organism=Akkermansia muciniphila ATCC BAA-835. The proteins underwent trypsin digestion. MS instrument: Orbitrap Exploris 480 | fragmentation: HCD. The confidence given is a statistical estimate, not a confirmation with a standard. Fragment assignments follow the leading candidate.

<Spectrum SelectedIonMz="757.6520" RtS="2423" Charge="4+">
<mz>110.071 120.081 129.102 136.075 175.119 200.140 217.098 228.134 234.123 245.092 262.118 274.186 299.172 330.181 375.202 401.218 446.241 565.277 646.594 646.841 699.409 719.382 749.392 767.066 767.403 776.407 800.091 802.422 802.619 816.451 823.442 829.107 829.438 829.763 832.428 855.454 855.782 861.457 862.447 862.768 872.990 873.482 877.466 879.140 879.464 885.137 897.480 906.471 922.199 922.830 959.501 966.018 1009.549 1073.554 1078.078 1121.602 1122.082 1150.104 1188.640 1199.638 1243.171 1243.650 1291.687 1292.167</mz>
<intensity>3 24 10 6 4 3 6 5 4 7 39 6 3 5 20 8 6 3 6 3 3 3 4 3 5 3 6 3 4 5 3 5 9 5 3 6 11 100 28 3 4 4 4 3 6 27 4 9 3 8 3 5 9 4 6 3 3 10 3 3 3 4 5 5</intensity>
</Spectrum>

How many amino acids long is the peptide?
Peptide length = 27 residues.

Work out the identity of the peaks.
175.12 y1 +R | 274.19 y2 +V | 719.38 y6 | 816.45 y14++ | 872.99 y15++ +L | 966.02 y16++ +W | 1009.55 y17++ +S | 1078.08 y18++ +H | 1121.60 y19++ +S | 1150.10 y20++ +G | 767.07 y20+++ | 1199.64 y21++ +V | 800.09 y21+++ | 1243.17 y22++ +S | 829.11 y22+++ | 1291.69 y23++ +P | 861.46 y23+++ | 885.14 y24+++ +A | 922.83 y25+++ +L | 262.12 b2 +FN | 375.20 b3 +L | 446.24 b4 +A | 401.22 y7-NH3++ | 245.09 b2-NH3 | 234.12 a2 | 200.14 internal-NL-CO | 228.13 internal-NL | 299.17 internal-NLA | 565.28 internal-PSVGSH | 110.07 imm. H | 120.08 imm. F | 767.40 y20+++ 13C | 829.44 y22+++ 13C

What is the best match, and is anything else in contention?
FNLAPSVGSHSWLSSLLRQEVGMKEVR
Match confidence: 0.99

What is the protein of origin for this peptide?
Peptidase C51 domain-containing protein (Amuc_0614, B2UPH4), residues 234 to 260.

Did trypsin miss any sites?
2 (after R18 and K24).

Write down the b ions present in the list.
b2, b3 and b4.

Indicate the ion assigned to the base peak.
The peak at m/z 861.457 is y23+++: the last 23 residues (PSVGSHSWLSSLLRQEVGMKEVR), charge 3+.